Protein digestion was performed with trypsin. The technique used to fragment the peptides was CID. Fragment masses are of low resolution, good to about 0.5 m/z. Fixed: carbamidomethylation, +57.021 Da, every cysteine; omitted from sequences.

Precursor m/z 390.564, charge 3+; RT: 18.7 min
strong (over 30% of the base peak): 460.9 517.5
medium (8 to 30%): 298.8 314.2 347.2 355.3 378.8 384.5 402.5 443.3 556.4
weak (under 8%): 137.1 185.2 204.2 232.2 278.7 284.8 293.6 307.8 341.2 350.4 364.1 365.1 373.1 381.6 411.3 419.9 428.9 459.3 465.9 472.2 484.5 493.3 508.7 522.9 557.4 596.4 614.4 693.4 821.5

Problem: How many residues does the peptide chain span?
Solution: Number of residues: 9.

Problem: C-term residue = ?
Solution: Arginine (R).

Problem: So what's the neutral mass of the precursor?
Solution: Multiplying (m/z − 1.00728) by 3 gives a neutral mass of 1168.670 Da.

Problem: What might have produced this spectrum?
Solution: K[Label:13C(6)15N(2)]IVQHLEER[Label:13C(6)15N(4)] (confidence 0.99)

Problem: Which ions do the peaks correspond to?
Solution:
y(1) 185.2
y(4)++ 278.7
b(5)-H2O++ 298.8
y(2) 314.2
y(5)++ 347.2
b(6)-H2O++ 355.3
y(6)-H2O++ 402.5
y(6)++ 411.3
b(7)++ 428.9
y(3) 443.3
b(4)-H2O 459.3
y(7)++ 460.9
b(8)++ 493.3
y(8)++ 517.5
y(4) 556.4
y(4) 13C 557.4
b(5)-H2O 596.4
b(5) 614.4
y(5) 693.4
y(6) 821.5